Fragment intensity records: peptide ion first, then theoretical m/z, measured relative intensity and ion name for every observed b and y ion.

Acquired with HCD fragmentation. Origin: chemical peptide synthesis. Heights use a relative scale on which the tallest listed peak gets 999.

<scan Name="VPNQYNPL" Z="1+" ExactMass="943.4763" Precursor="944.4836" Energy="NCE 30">
<Mz>197.128 229.155 311.171 343.198 439.230 602.293 716.336 845.415</Mz>
<RelativeIntensity>140 330 170 150 559 470 999 160</RelativeIntensity>
<ann>"b2" "y2" "b3" "y3" "b4" "b5" "b6" "y7"</ann>
</scan>

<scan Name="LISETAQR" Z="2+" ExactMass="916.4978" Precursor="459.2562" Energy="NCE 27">
<Mz>175.119 227.175 314.207 374.215 402.714 475.262 604.305 691.337 804.421</Mz>
<RelativeIntensity>20 150 10 30 10 100 60 999 60</RelativeIntensity>
<ann>"y1" "b2" "b3" "y3" "y7^2+" "y4" "y5" "y6" "y7"</ann>
</scan>

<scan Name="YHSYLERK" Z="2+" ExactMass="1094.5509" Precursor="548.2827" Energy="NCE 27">
<Mz>147.113 301.130 303.214 388.162 432.257 466.751 475.230 545.341 551.225 664.309 708.404 793.352 795.436 932.495 949.453</Mz>
<RelativeIntensity>30 809 50 90 30 460 100 60 20 20 160 20 999 20 10</RelativeIntensity>
<ann>"y1" "b2" "y2" "b3" "y3" "y7^2+" "b7^2+" "y4" "b4" "b5" "y5" "b6" "y6" "y7" "b7"</ann>
</scan>

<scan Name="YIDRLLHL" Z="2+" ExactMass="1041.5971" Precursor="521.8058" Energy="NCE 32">
<Mz>132.102 269.161 277.155 326.219 382.245 440.274 456.259 495.329 548.283 651.430 661.367 766.457 774.451 879.541 911.510</Mz>
<RelativeIntensity>120 380 40 50 40 50 330 40 80 60 150 290 999 100 120</RelativeIntensity>
<ann>"y1" "y2" "b2" "y5^2+" "y3" "y7^2+" "b7^2+" "y4" "b4" "y5" "b5" "y6" "b6" "y7" "b7"</ann>
</scan>

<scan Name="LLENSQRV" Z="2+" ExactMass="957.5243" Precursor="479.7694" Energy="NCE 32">
<Mz>118.086 227.175 274.187 356.218 402.246 423.227 489.278 603.321 732.363 845.448</Mz>
<RelativeIntensity>20 180 40 10 40 10 120 400 999 250</RelativeIntensity>
<ann>"y1" "b2" "y2" "b3" "y3" "y7^2+" "y4" "y5" "y6" "y7"</ann>
</scan>

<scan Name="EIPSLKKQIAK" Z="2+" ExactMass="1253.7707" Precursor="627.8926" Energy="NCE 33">
<Mz>147.113 218.150 243.134 331.234 414.787 458.303 459.293 506.829 563.371 587.388 715.482 828.567 915.599 1012.651</Mz>
<RelativeIntensity>80 80 50 20 30 100 40 999 20 100 90 80 110 360</RelativeIntensity>
<ann>"y1" "y2" "b2" "y3" "y7^2+" "y8^2+" "y4" "y9^2+" "y10^2+" "y5" "y6" "y7" "y8" "y9"</ann>
</scan>

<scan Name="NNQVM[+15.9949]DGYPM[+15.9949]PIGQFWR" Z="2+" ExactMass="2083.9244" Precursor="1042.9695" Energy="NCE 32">
<Mz>175.119 229.093 357.152 361.198 456.220 508.267 574.289 603.255 636.325 693.347 775.304 806.431 903.484 938.367 1050.519 1147.572 1310.635 1367.656 1482.683 1629.719</Mz>
<RelativeIntensity>145 246 666 159 217 203 72 58 101 565 58 29 869 58 72 999 87 159 116 72</RelativeIntensity>
<ann>"y1" "b2" "b3" "y2" "b4" "y3" "y9^2+" "b5" "y4" "y5" "b7" "y6" "y7" "b8" "y8" "y9" "y10" "y11" "y12" "y13"</ann>
</scan>

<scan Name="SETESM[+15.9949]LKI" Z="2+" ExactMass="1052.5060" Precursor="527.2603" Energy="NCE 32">
<Mz>132.102 217.082 260.197 318.130 373.281 419.223 461.713 520.316 607.348 736.391 837.439 966.481</Mz>
<RelativeIntensity>200 869 290 150 120 50 50 80 450 310 999 20</RelativeIntensity>
<ann>"y1" "b2" "y2" "b3" "y3" "y7^2+" "b8^2+" "y4" "y5" "y6" "y7" "y8"</ann>
</scan>